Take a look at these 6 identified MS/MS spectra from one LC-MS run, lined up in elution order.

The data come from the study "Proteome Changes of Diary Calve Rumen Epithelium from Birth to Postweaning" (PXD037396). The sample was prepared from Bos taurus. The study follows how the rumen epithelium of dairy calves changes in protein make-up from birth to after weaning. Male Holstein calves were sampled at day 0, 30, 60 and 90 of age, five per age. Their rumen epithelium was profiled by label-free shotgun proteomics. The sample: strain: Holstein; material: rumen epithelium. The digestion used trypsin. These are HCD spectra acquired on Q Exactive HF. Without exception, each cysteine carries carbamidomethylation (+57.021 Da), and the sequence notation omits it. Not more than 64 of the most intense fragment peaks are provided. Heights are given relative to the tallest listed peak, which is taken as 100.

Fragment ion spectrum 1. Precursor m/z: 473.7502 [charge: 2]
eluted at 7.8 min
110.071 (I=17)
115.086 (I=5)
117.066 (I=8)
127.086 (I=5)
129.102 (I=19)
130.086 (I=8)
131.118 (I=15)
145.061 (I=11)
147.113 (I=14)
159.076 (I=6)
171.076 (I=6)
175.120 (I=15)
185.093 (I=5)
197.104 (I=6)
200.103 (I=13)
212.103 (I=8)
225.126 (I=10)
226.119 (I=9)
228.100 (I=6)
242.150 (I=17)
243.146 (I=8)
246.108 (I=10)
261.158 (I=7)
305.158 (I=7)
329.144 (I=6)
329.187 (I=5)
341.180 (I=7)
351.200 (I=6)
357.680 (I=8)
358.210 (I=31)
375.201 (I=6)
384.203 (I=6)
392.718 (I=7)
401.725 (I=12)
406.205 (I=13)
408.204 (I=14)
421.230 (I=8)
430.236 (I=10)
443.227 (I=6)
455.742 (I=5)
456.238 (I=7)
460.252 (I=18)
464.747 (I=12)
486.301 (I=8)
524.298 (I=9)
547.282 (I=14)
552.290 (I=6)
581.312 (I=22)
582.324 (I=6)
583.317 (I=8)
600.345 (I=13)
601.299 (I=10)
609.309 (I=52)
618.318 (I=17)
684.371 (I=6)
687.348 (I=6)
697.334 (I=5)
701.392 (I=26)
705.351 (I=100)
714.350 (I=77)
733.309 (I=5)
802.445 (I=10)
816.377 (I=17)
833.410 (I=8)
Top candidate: LQSASPSTR
Estimated confidence: very strong
Ions assigned: 705.35 = y(7) | 460.25 = y(4) | 242.15 = b(2) | 618.32 = y(6) | 816.38 = y(8)-NH3 | 175.12 = y(1) | 547.28 = y(5) | 408.20 = y(8)-H2O++ | 464.75 = precursor-H2O++ | 246.11 = internal SAS | 225.13 = b(2)-NH3 | 601.30 = y(6)-NH3 | 833.41 = y(8) | 687.35 = y(7)-H2O | 228.10 = internal SAS-H2O | 443.23 = y(4)-NH3

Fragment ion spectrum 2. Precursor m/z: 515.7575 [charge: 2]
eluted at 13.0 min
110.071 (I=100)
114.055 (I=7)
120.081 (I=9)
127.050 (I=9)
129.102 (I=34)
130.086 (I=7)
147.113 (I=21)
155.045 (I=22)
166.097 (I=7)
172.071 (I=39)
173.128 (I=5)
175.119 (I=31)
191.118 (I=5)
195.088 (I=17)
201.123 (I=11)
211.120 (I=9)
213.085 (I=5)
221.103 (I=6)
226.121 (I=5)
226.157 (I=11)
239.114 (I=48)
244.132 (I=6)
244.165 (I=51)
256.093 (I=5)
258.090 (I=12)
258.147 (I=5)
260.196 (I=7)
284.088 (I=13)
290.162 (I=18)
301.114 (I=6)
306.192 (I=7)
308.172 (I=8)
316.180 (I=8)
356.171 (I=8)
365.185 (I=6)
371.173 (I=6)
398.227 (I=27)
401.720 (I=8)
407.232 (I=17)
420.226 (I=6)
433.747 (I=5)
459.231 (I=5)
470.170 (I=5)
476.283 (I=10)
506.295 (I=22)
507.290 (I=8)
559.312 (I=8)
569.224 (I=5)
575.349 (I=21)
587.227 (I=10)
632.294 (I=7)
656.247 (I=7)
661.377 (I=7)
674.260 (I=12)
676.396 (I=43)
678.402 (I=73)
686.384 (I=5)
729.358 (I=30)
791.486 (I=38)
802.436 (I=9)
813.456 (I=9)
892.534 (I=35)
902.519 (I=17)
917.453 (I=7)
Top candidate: [+42.0106]-ADDKDSLPK
Estimated confidence: very strong
Ions assigned: 244.17 = y(2) | 129.10 = y(1)-H2O | 147.11 = y(1) | 674.26 = b(6) | 226.16 = y(2)-H2O | 587.23 = b(5) | 802.44 = y(7) | 401.72 = y(7)++ | 559.31 = y(5) | 917.45 = y(8) | 114.06 = b(1) | 656.25 = b(6)-H2O | 130.09 = y(1)-NH3 | 459.23 = y(8)++ | 569.22 = b(5)-H2O
Looks chimeric with: FAHTVITSR/2 at m/z 516.28, with 175.12 = y(1) | 356.17 = b(3) | 476.28 = y(4) | 575.35 = y(5) | 676.40 = y(6) | 813.46 = y(7)

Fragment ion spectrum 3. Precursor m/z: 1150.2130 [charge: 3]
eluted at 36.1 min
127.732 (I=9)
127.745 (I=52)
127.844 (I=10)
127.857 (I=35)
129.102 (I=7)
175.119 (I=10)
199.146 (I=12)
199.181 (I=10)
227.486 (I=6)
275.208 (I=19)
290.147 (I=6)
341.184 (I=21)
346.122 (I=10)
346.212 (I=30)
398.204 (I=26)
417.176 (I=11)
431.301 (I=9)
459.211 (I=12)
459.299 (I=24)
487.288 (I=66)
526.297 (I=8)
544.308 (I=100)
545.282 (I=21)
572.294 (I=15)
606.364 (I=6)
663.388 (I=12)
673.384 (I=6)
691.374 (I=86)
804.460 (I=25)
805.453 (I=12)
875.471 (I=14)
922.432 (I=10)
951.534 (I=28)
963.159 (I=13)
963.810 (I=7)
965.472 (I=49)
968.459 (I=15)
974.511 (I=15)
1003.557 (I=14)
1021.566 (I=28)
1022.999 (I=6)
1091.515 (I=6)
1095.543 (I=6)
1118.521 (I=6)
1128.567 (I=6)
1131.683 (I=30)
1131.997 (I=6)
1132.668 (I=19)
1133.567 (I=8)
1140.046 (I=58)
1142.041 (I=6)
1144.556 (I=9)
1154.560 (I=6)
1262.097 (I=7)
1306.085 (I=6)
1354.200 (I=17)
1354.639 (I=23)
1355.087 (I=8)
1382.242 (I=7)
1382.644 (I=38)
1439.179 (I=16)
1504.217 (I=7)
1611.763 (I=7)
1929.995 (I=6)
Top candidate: LLSEEIGPSEDPHDPERDTQAGTPSTLALCGR
Estimated confidence: strong
Ions assigned: 1140.05 = y(21)++ | 965.47 = y(18)++ | 1382.64 = y(26)++ | 1439.18 = y(27)++ | 974.51 = y(9) | 572.29 = b(5) | 459.21 = internal LSEE | 346.12 = internal SEE | 175.12 = y(1) | 199.18 = a(2) | 1144.56 = precursor-NH3+++ | 1611.76 = y(30)++ | 1262.10 = y(23)++ | 1091.52 = y(20)++ | 1023.00 = y(19)++

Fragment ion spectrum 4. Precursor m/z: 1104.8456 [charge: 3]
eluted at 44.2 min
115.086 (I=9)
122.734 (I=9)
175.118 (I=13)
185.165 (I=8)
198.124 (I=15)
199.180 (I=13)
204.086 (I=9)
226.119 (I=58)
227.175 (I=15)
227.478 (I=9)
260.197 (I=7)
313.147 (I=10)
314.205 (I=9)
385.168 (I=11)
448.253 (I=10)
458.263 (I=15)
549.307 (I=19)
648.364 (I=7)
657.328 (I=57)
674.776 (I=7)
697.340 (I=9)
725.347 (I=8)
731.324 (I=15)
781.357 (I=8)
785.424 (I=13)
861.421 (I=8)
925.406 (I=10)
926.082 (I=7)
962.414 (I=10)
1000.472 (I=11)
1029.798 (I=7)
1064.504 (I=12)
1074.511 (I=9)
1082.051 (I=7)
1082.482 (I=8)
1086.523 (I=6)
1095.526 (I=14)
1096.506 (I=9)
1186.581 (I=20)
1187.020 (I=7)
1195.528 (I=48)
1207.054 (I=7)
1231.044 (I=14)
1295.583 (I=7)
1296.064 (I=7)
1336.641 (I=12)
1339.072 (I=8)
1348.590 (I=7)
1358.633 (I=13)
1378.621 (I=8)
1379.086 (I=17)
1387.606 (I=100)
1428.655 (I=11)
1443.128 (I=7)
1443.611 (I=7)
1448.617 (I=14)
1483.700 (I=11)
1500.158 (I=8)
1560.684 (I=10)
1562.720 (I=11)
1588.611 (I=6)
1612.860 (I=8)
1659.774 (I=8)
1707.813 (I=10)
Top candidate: LLSPQPSEAPELDEDEGFGDWSQKPEQQR
Estimated confidence: very strong
Ions assigned: 1387.61 = y(24)++ | 226.12 = internal PQ | 657.33 = y(5) | 1195.53 = y(20)++ | 1186.58 = y(9) | 1379.09 = y(24)-NH3++ | 227.18 = b(2) | 198.12 = internal PQ-CO | 1231.04 = y(21)++ | 199.18 = a(2) | 785.42 = y(6) | 175.12 = y(1) | 1358.63 = y(11) | 1562.72 = y(13) | 385.17 = internal PSEA | 313.15 = internal SPQ | 1560.68 = b(28)-H2O++ | 314.21 = b(3) | 1500.16 = y(26)++ | 1339.07 = y(23)++ | 1082.48 = y(18)++ | 1378.62 = y(24)-H2O++ | 1187.02 = y(20)-NH3++ | 1295.58 = y(22)++ | 1443.13 = y(25)-NH3++

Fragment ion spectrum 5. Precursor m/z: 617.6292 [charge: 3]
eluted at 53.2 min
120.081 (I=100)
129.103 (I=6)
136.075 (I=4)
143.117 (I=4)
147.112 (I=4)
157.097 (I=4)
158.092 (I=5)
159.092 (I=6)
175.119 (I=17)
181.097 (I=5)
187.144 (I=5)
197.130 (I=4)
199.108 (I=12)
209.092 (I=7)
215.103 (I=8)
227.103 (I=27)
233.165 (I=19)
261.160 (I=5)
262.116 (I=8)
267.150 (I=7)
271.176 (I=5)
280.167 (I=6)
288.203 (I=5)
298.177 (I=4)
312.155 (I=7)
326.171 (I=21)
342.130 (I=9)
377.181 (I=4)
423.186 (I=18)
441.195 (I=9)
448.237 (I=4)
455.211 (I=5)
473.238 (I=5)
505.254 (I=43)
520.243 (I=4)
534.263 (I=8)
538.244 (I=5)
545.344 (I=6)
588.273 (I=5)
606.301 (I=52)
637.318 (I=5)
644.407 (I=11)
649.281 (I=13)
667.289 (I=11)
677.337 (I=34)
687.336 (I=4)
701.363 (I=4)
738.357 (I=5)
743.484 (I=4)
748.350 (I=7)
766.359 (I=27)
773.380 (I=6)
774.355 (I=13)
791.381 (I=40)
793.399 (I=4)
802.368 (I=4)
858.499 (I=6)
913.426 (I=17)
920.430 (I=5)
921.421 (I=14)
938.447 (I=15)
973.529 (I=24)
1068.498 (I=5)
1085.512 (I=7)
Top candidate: EPVDPEVFFNATGCLR
Estimated confidence: very strong
Ions assigned: 120.08 = imm F | 606.30 = y(5) | 505.25 = y(4) | 791.38 = y(7) | 677.34 = y(6) | 766.36 = b(7) | 227.10 = b(2) | 326.17 = b(3) | 423.19 = b(4)-H2O | 175.12 = y(1) | 913.43 = b(8) | 938.45 = y(8) | 921.42 = y(8)-NH3 | 649.28 = b(6)-H2O | 774.36 = y(7)-NH3 | 199.11 = a(2) | 667.29 = b(6) | 342.13 = internal DPE | 441.20 = b(4) | 534.26 = y(9)-H2O++ | 215.10 = internal VD | 262.12 = internal FN | 312.16 = internal PVD | 748.35 = b(7)-H2O | 1085.51 = y(9) | 209.09 = b(2)-H2O | 773.38 = y(7)-H2O | 271.18 = y(2)-NH3 | 1068.50 = y(9)-NH3 | 288.20 = y(2) | 158.09 = y(1)-NH3 | 473.24 = internal PEVF | 920.43 = y(8)-H2O | 637.32 = internal PVDPEV | 538.24 = b(5) | 520.24 = b(5)-H2O | 448.24 = y(3) | 298.18 = a(3)

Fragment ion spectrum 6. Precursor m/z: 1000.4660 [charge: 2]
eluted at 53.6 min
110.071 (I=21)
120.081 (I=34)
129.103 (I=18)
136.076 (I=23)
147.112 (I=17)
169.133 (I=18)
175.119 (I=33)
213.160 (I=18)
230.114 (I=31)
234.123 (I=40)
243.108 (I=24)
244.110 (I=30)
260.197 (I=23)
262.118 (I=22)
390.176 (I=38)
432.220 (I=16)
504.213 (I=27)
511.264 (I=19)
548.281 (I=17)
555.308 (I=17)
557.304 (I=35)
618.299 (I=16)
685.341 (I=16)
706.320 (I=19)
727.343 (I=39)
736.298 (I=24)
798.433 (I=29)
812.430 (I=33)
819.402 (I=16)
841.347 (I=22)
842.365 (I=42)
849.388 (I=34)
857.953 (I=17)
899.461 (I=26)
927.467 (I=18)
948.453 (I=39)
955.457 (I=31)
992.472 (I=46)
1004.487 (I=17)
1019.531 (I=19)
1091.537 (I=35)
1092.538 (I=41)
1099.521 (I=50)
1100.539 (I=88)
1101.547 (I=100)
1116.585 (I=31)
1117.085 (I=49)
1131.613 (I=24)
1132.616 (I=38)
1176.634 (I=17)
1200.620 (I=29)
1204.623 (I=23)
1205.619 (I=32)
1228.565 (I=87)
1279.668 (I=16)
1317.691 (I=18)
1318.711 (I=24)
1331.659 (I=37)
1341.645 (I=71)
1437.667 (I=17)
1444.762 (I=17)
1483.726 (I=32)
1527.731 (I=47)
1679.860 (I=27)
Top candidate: GWTQWIEGDELHLEMR
Estimated confidence: very strong
Ions assigned: 1228.57 = y(10) | 1341.65 = y(11) | 1099.52 = y(9) | 1527.73 = y(12) | 175.12 = y(1) | 244.11 = b(2) | 798.43 = y(6) | 110.07 = imm H | 927.47 = y(7) | 548.28 = y(4) | 819.40 = y(13)-H2O++ | 685.34 = y(5)